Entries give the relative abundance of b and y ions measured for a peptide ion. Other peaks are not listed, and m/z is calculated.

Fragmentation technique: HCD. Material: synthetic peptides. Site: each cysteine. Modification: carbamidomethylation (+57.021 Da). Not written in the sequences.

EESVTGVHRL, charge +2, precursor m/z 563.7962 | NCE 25
<pre>
132.102,6 = y1+
259.092,21 = b2+
288.203,14 = y2+
341.703,10 = y6++
346.124,12 = b3+
425.262,22 = y3+
434.754,30 = y8++
498.249,33 = b9++
524.330,8 = y4+
581.352,44 = y5+
682.399,100 = y6+
781.468,15 = y7+
868.500,42 = y8+
</pre>

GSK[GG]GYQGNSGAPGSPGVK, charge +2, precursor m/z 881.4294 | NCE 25
<pre>
147.113,3 = y1+
387.199,18 = b3+
400.255,48 = y4+
444.220,7 = b4+
487.287,4 = y5+
544.309,3 = y6+
607.283,15 = b5+
641.362,100 = y7+
712.399,6 = y8+
735.342,18 = b6+
769.420,11 = y9+
792.363,6 = b7+
809.403,34 = y16++
852.919,8 = y17++
856.452,15 = y10+
906.406,9 = b8+
970.495,7 = y11+
993.438,7 = b9+
1027.517,48 = y12+
1121.497,57 = b11+
1155.575,26 = y13+
1318.639,8 = y14+
1362.603,21 = b14+
1375.660,34 = y15+
1615.746,4 = b17+
</pre>

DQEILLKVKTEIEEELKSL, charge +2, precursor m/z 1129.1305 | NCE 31
<pre>
132.102,5 = y1+
219.134,5 = y2+
244.093,30 = b2+
347.229,56 = y3+
373.135,74 = b3+
460.313,23 = y4+
486.219,71 = b4+
589.356,13 = y5+
599.304,61 = b5+
712.388,38 = b6+
718.398,9 = y6+
770.435,7 = b13++
773.440,5 = y13++
829.982,5 = y14++
834.956,14 = b14++
840.483,6 = b7+
847.441,12 = y7+
886.524,7 = y15++
899.478,47 = b15++
939.551,46 = b8+
943.066,10 = y16++
956.020,56 = b16++
960.525,9 = y8+
1007.588,5 = y17++
1020.067,100 = b17++
1063.583,92 = b18++
1067.646,13 = b9+
1071.617,34 = y18++
1089.567,5 = y9+
1168.694,6 = b10+
1190.615,15 = y10+
1318.710,13 = y11+
1410.820,9 = b12+
1417.778,11 = y12+
</pre>

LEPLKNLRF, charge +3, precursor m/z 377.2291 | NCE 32
<pre>
166.086,29 = y1+
243.134,23 = b2+
322.187,12 = y2+
339.208,10 = y5++
395.750,9 = y6++
435.271,19 = y3+
444.277,26 = y7++
549.314,65 = y4+
677.409,100 = y5+
790.493,70 = y6+
</pre>